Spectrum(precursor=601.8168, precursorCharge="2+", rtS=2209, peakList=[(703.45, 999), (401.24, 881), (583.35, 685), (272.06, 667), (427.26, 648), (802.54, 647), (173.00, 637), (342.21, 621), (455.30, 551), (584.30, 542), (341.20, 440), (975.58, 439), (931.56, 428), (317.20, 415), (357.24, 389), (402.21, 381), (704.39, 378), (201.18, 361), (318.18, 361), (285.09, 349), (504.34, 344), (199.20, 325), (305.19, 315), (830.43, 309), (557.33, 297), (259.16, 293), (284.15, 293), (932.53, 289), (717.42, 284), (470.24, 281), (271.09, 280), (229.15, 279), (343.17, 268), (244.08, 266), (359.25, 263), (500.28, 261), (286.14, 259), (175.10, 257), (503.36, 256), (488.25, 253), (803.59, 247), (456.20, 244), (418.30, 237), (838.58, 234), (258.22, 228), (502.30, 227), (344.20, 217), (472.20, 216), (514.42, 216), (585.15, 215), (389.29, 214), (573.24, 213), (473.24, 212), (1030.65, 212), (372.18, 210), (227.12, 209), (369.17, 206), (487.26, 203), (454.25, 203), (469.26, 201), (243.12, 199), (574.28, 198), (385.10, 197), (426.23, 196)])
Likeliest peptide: (carb)-EVEVGEVLTGK
Probability: 0.85
Alternative assignments: other - 0.15
Modifications: carbamylation on the N-terminus; Molecular formula: C51H87N13O20; Mass error: +0.0 ppm; Explained intensity: 32%; Backbone bonds with an ion: 7 of 10; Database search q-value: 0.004; Residues the ladder does not order: E6-V7, T9-K11
Peak identities: y3 = 305.19 | y4 = 418.30 | y7 = 703.45 | y8 = 802.54 | y9 = 931.56 | y10 = 1030.65 | b1 = 173.00 | b2 = 272.06 | b3 = 401.24 | b4 = 500.28 | b5 = 557.33 | a2 = 244.08 | a4 = 472.20 | y7 isotope = 704.39 | y8 isotope = 803.59 | y9 isotope = 932.53

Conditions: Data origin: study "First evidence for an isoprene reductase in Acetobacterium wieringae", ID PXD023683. Experimental condition: organism: enrichment culture (Acetobacterium wieringae and Comamonas sp.); material: cells; medium: H2/bicarbonate minimal medium; treatment: no isoprene; time: 10 days. Protease used: trypsin. Spectra from Orbitrap Fusion Lumos, fragmentation method HCD. Fragment masses are of low resolution, good to about 0.5 m/z.